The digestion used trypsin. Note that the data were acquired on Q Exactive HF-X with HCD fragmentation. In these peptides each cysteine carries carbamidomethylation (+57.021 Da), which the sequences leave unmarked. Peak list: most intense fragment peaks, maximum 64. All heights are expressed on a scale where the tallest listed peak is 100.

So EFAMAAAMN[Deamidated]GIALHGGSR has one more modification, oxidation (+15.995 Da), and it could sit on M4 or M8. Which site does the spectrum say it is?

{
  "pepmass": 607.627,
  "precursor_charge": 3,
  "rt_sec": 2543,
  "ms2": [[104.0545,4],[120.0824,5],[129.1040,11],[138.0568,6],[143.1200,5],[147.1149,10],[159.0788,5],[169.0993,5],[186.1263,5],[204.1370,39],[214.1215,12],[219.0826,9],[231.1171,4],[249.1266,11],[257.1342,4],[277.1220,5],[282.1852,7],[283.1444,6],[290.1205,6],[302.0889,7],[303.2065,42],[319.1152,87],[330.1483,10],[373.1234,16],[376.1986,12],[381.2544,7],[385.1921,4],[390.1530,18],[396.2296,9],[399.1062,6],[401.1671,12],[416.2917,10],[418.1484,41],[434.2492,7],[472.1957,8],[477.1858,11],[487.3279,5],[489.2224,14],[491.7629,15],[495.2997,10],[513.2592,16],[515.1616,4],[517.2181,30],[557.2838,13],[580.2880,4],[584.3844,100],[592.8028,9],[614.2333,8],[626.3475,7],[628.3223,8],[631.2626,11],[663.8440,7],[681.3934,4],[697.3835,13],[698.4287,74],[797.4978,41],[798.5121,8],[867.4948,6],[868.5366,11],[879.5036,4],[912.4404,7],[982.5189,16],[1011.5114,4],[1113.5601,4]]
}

EFAM[Oxidation]AAAMN[Deamidated]GIALHGGSR, modified at M4. Modification at M4 explains y11++ at 557.2838, y12++ at 592.8028 and y13++ at 628.3223; modification at M8 does not.

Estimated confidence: 99%
Assignments:
104.0545	imm. M
120.0824	imm. F
249.1266	a2+
257.1342	y5++
277.1220	b2+
330.1483	b3-H2O+
376.1986	y4+
434.2492	y9++
477.1858	b4-H2O+
491.7629	y10++
513.2592	y5+
557.2838	y11++
592.8028	y12++
626.3475	y6+
628.3223	y13++
663.8440	y14++
697.3835	y7+
867.4948	y9+
982.5189	y10+
1113.5601	y11+